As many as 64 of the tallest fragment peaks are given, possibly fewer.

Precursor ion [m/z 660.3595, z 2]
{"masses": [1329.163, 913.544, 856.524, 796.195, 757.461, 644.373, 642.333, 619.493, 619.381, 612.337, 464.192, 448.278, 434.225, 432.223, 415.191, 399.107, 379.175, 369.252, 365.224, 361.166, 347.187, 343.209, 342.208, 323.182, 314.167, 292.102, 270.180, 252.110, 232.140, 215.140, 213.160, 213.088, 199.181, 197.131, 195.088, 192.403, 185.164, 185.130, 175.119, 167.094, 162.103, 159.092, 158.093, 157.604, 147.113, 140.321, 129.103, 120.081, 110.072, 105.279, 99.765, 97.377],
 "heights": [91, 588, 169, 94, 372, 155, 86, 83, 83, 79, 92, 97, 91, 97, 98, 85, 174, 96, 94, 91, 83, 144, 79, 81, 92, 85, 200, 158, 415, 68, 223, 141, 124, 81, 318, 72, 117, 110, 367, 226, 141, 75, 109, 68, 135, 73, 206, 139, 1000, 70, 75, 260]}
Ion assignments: [(175.119, "y1"), (232.140, "y2"), (432.223, "y4"), (644.373, "y6"), (757.461, "y7"), (856.524, "y8"), (913.544, "y9"), (213.088, "b2"), (464.192, "b5"), (158.093, "y1-NH3"), (415.191, "y4-NH3"), (448.278, "y9-H2O++"), (167.094, "int. GH-CO"), (185.130, "int. LA"), (185.164, "int. VI-CO"), (195.088, "int. GH"), (213.160, "int. VI"), (252.110, "int. GHG"), (270.180, "int. GVI"), (369.252, "int. GVIV"), (110.072, "immonium H")]
Hits:
1. PDGHGVIVLAEGR	99%
PTMs: none | Calculated mass: 1318.6993 Da | Intensity explained: 62% | Bonds covered: 8 of 12 | Protein's organism: Chlamydomonas reinhardtii | Precursor neutral mass: 1318.704 Da | Specificity: one end was not made by the enzyme | Stretches of unproven order: P1-D2, G3-H4, V8-L9, A10-E11

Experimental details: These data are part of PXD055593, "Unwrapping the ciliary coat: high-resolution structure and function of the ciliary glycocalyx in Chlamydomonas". Species: Chlamydomonas reinhardtii. Sample details: strain: M32; genotype: wild type; material: isolated cilia. Proteins were subjected to digestion with trypsin. Spectra from Q Exactive HF, fragmentation method HCD.